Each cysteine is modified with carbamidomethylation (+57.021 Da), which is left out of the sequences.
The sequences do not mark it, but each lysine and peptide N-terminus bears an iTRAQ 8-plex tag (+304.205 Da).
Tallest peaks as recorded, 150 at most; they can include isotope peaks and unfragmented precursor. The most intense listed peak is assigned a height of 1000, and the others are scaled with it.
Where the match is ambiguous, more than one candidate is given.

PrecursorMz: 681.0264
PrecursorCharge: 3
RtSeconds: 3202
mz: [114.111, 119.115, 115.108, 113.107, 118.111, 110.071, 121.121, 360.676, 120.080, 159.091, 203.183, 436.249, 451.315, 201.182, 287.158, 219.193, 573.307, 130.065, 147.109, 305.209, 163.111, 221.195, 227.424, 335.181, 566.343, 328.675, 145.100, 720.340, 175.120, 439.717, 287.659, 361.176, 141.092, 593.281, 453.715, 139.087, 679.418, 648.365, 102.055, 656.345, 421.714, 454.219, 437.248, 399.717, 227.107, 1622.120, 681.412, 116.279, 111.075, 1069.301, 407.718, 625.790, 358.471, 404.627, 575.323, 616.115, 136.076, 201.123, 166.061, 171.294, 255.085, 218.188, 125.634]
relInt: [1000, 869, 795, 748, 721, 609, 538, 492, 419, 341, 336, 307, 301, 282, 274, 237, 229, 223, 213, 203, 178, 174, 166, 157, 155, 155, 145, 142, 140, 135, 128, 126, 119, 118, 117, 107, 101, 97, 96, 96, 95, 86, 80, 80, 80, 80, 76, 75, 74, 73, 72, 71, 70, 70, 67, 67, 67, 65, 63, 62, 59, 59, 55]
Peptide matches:
1. MHM(ox)WVEDILDK (99%)
Molecular formula: C77[13C]14H145N21[15N]2O25S2
Precursor mass error: -2.9 ppm
Share of listed intensity explained: 64%
Bonds covered: 7 of 10
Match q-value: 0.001
Precursor neutral mass: 2040.057 Da
Residues whose order the peaks leave open: V5-I8
What each peak is: 102.055 [imm(E)] | 110.071 [imm(H)] | 111.075 [imm(H) 13C] | 113.107 [reporter ion] | 114.111 [reporter ion] | 115.108 [reporter ion] | 118.111 [reporter ion] | 119.115 [reporter ion] | 121.121 [reporter ion] | 159.091 [imm(W)] | 287.158 [b2^2] | 287.659 [b2^2 13C] | 305.209 [tag ion] | 360.676 [b3^2] | 361.176 [b3^2 13C] | 436.249 [b1] | 437.248 [b1 13C] | 451.315 [y1] | 453.715 [b4^2] | 454.219 [b4^2 13C] | 566.343 [y2] | 573.307 [b2] | 656.345 [b3-CH4SO] | 679.418 [y3] | 720.340 [b3]

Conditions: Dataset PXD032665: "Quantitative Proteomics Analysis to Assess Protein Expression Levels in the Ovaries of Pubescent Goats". The sample material stems from Capra hircus. Experimental condition: strain: Anhui white goat; material: ovary; itraq mix: prepubertal and pubertal ovaries. Proteins were proteolysed with trypsin. Instrument for these spectra: Q Exactive HF.